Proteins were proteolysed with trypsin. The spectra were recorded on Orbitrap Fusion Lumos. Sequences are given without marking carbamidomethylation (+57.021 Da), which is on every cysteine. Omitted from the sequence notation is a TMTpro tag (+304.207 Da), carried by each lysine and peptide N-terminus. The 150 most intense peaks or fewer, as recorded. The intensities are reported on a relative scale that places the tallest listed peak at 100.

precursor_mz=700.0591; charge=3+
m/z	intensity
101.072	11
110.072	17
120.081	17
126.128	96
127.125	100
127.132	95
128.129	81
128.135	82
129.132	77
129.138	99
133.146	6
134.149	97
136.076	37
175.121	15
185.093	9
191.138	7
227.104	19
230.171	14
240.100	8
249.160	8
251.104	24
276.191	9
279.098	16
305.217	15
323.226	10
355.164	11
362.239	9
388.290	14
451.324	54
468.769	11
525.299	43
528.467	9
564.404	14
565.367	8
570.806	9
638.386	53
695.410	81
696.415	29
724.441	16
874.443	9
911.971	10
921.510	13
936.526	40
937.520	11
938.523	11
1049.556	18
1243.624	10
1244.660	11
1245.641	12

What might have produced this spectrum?
GYLGPEQLPDCLK
Match confidence: near certain, 99%
Close rivals: none found

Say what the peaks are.
ion	m/z
reporter ion	127.125
reporter ion	129.138
reporter ion	134.149
reporter ion	126.128
reporter ion	127.132
reporter ion	128.135
reporter ion	128.129
b4	695.410
reporter ion	129.132
y1	451.324
b3	638.386
b2	525.299
y5	936.526
Imm-Y	136.076
b4 13C	696.415
int(PE)	227.104
b7	1049.556
y3	724.441
intact tag	305.217
y2	564.404
b6	921.510
Imm-Q	101.072
y5++	468.769
int(PEQ)	355.164
b1	362.239
reporter ion	133.146

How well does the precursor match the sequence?
Compared with the calculated m/z (700.0548), the error amounts to +6.1 ppm.

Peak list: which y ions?
y1, y2, y3 and y5.